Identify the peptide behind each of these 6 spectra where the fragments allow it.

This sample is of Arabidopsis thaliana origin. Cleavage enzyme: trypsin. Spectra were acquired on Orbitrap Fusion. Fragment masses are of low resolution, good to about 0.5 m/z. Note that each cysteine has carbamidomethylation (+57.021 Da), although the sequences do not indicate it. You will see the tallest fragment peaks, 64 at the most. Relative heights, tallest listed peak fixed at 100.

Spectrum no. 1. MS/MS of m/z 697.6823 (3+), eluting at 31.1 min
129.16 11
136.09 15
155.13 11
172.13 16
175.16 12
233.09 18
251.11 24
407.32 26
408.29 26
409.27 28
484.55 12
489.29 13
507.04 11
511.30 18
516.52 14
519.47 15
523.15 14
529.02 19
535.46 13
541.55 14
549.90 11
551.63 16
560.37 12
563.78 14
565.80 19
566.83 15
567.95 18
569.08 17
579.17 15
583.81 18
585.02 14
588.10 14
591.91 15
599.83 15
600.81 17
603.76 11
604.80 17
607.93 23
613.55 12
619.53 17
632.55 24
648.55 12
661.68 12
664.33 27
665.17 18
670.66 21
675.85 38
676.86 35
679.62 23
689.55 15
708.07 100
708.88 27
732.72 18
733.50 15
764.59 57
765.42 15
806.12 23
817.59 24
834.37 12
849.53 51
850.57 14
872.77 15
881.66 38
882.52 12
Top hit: GNGTSM[+15.9949]ISLIM[+15.9949]PPRDQVSR 99%
Mass error: +0.1 ppm
Intensity explained: 23%
Bond coverage: 9 of 18
Marked peaks: 708.07 is y12²⁺, 764.59 is y13²⁺, 881.66 is y15²⁺, 664.33 is y11²⁺, 607.93 is y10²⁺, 172.13 is b2, 551.63 is y9²⁺, 489.29 is y4, 175.16 is y1

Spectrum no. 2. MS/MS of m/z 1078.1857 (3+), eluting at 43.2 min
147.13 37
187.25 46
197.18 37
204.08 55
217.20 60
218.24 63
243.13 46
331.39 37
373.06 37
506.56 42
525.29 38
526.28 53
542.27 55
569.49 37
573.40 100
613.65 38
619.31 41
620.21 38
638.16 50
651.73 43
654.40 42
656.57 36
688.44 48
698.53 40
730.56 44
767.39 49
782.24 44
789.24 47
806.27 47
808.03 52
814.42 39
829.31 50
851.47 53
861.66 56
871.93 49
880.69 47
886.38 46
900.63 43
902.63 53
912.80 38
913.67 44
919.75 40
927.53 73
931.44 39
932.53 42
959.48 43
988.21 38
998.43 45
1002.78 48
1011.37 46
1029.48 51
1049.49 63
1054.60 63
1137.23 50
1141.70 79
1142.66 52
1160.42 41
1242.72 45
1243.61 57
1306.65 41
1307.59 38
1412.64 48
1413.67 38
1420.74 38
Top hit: MLQGPDGDITITNDGATILEQM[+15.9949]DVDNQIAK 90%
Mass error: +2.4 ppm
Intensity explained: 27%
Bond coverage: 12 of 29
Marked peaks: 573.40 is y5, 1141.70 is b11, 927.53 is b9, 1049.49 is y9, 218.24 is y2, 217.20 is a2, 902.63 is y8, 1142.66 is b11+i, 688.44 is y6, 1242.72 is b12, 1306.65 is y11, 814.42 is b8, 1307.59 is y11+i, 331.39 is y3, 147.13 is y1

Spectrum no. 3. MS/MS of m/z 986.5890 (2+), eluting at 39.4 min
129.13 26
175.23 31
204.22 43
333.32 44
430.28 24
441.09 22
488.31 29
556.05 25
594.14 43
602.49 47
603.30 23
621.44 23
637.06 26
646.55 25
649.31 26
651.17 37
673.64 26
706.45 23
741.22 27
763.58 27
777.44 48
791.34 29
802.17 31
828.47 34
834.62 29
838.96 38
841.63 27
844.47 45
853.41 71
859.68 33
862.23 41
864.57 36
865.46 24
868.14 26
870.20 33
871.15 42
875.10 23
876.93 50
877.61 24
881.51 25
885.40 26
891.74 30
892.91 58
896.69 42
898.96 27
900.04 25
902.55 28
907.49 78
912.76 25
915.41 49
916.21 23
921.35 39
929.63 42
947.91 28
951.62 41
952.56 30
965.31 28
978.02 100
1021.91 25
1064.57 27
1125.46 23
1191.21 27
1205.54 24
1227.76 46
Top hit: LPVPRPGQVLGLVGTNGIGK 90%
Mass error: +0.3 ppm
Intensity explained: 18%
Bond coverage: 6 of 19
Marked peaks: 978.02 is precursor-H2O²⁺, 915.41 is y10, 1227.76 is b12, 204.22 is y2, 828.47 is b8-NH3 or b17²⁺, 488.31 is y5, 129.13 is y1-H2O, 646.55 is y7, 881.51 is y18²⁺, 916.21 is y10+i

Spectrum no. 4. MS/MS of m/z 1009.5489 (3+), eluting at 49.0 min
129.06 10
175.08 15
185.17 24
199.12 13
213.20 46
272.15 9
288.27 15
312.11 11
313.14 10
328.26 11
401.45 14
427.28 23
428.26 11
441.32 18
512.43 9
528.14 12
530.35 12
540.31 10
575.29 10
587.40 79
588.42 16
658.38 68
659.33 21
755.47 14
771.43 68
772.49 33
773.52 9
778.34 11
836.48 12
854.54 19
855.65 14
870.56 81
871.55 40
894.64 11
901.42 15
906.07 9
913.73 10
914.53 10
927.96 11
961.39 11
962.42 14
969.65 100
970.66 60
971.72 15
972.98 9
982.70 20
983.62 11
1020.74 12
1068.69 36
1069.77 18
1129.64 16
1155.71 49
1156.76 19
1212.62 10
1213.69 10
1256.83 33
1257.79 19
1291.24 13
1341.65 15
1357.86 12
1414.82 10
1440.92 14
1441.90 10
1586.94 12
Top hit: VLVDISKVQDDEVGDGTTSVVVLAGELLR 99%
Mass error: +2.2 ppm
Intensity explained: 80%
Bond coverage: 24 of 28
Marked peaks: 969.65 is y9, 870.56 is y8, 587.40 is y5, 658.38 is y6, 771.43 is y7, 970.66 is y9+i, 1155.71 is y11, 213.20 is b2, 871.55 is y8+i, 1068.69 is y10, 1256.83 is y12, 772.49 is y7+i, 185.17 is a2, 427.28 is b4, 659.33 is y6+i, 982.70 is b9, 1156.76 is y11+i, 854.54 is b8, 1257.79 is y12+i, 1069.77 is y10+i, 588.42 is y5+i, 1341.65 is b12, 288.27 is y2, 175.08 is y1, 401.45 is y3, 755.47 is b7, 1440.92 is b13, 530.35 is y4, 1020.74 is b20-H2O²⁺, 1586.94 is y16, 836.48 is b8-H2O, 1357.86 is y13, 312.11 is b3, 983.62 is b9+i, 927.96 is b18-NH3²⁺ or b18-H2O²⁺, 1414.82 is y14, 540.31 is b5, 1212.62 is b11, 1441.90 is b13+i, 906.07 is y26³⁺, 512.43 is y4-H2O or a5

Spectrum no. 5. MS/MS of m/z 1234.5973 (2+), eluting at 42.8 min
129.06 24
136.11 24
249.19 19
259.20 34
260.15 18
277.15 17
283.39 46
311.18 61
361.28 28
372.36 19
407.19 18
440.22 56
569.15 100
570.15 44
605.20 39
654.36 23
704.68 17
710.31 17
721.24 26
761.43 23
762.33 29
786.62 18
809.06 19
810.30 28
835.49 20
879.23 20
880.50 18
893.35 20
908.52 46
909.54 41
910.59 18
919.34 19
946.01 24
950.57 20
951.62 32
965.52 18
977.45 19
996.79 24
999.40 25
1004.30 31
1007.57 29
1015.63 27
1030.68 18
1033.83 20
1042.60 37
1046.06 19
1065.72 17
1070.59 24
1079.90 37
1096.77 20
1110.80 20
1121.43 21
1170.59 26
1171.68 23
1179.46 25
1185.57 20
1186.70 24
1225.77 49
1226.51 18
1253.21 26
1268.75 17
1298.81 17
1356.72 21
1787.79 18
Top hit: YFEEISQDTGKYVFGVEDTLK 99%
Mass error: +0.2 ppm
Intensity explained: 41%
Bond coverage: 11 of 20
Marked peaks: 569.15 is b4, 311.18 is b2, 440.22 is b3, 1225.77 is precursor-H2O²⁺, 908.52 is y8, 570.15 is b4+i, 605.20 is y5, 1079.90 is y19²⁺, 1007.57 is y9, 361.28 is y3, 1170.59 is y10, 1070.59 is y19-H2O²⁺, 129.06 is y1-H2O, 654.36 is a5, 761.43 is y7, 1171.68 is y10+i, 950.57 is y17²⁺, 786.62 is y14²⁺, 880.50 is b7-NH3, 1298.81 is y11

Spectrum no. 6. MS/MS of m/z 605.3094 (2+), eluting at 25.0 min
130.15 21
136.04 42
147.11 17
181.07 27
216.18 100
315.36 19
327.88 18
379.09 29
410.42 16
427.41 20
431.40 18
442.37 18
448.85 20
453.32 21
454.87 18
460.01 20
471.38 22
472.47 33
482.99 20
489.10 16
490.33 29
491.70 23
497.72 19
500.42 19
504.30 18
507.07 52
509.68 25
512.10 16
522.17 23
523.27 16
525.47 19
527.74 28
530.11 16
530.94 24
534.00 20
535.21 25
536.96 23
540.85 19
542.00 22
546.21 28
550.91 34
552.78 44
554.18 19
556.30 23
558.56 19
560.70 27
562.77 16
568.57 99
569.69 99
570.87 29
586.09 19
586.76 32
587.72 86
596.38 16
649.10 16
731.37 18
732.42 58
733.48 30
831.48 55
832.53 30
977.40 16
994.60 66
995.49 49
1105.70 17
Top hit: SQYVDQQTLK 70%
Marked peaks: 216.18 is b2, 994.60 is y8, 732.42 is y6, 831.48 is y7, 995.49 is y8+i, 136.04 is immonium Y, 832.53 is y7+i, 733.48 is y6+i, 379.09 is b3, 471.38 is y4-H2O, 130.15 is y1-NH3, 147.11 is y1, 596.38 is precursor-H2O²⁺